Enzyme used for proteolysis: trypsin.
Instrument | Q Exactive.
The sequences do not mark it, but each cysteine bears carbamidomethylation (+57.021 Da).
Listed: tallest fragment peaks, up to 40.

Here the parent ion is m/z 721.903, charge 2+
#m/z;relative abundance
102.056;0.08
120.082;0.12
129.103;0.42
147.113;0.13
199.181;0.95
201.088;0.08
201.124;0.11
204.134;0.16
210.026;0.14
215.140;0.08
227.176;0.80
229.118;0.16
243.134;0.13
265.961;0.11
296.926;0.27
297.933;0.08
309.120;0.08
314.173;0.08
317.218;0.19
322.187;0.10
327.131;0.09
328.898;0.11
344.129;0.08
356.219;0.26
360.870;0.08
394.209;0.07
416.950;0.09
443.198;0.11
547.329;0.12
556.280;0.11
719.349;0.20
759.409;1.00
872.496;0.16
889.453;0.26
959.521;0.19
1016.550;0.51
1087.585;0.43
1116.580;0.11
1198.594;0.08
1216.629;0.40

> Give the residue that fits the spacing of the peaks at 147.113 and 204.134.
Taking the difference yields 57.021, in agreement with glycine (G), residue mass 57.021.

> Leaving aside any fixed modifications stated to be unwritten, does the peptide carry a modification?
None.

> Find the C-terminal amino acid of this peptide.
K, lysine.

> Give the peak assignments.
147.113 [y1] | 204.134 [y2] | 317.218 [y3] | 547.329 [y5] | 759.409 [y7] | 872.496 [y8] | 959.521 [y9] | 1016.550 [y10] | 1087.585 [y11] | 1216.629 [y12] | 227.176 [b2] | 356.219 [b3] | 129.103 [y1-H2O] | 199.181 [a2] | 201.088 [int. EA] | 201.124 [int. SL] | 215.140 [int. LE-CO] | 243.134 [int. LE] | 314.173 [int. LEA] | 344.129 [int. PDM] | 443.198 [int. PDMV] | 556.280 [int. PDMVL] | 102.056 [immonium E]

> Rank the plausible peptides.
LLEAGSLPDMVLGK
Posterior probability: 99%

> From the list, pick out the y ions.
y1, y2, y3, y5, y7, y8, y9, y10, y11 and y12.

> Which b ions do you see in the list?
b2 and b3.

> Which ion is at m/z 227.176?
mz=227.176; ion=b2; description=the first 2 residues (LL), charge 1+